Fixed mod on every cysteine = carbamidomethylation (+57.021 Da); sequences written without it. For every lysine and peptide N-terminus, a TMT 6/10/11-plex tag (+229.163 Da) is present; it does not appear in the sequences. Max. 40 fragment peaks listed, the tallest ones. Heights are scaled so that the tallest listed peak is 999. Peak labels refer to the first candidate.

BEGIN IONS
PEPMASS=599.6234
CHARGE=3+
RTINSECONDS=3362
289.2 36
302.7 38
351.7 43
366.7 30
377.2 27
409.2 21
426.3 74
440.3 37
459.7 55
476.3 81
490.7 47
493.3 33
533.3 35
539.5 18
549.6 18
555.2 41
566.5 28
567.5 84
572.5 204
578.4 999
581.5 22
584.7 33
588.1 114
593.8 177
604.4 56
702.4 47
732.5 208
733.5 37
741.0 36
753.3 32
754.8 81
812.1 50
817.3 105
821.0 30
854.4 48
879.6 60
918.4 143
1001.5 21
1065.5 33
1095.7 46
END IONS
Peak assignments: 732.5: b(4)+, 593.8: precursor-H2O+++, 918.4: y(7)+, 817.3: y(6)+, 476.3: b(2)+, 754.8: b(10)++, 426.3: y(3)+, 879.6: b(5)+, 604.4: b(3)+, 459.7: y(7)++, 812.1: b(11)++, 702.4: y(5)+, 490.7: b(6)++, 1095.7: b(7)+, 351.7: y(5)++, 555.2: y(4)+, 733.5: b(4)+ iso1, 289.2: y(2)+, 533.3: y(8)++, 1065.5: y(8)+, 377.2: b(1)+
Best hit: FVQQFTDM(+15.99)EHNR, probability 0.99
Modifications: oxidation on M8
Molecular formula: C75[13C]4H118N21[15N]O24S
Calculated mass: 1795.8515 Da
Explained intensity: 45%
Backbone bonds with an ion: 11 of 11
Protein match: Fatty acid synthase (FASN, P49327)
Position in protein: 2371-2382
Protein's organism: Homo sapiens
Measured neutral mass: 1795.848 Da
Cleavage: one end was not made by the enzyme
Residues the ladder does not order: none

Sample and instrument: The sample is from Homo sapiens. The sample: fraction: 5. Proteins were digested with trypsin. How were the spectra acquired? On Orbitrap Fusion Lumos, using CID. Fragment masses are of low resolution, good to about 0.5 m/z.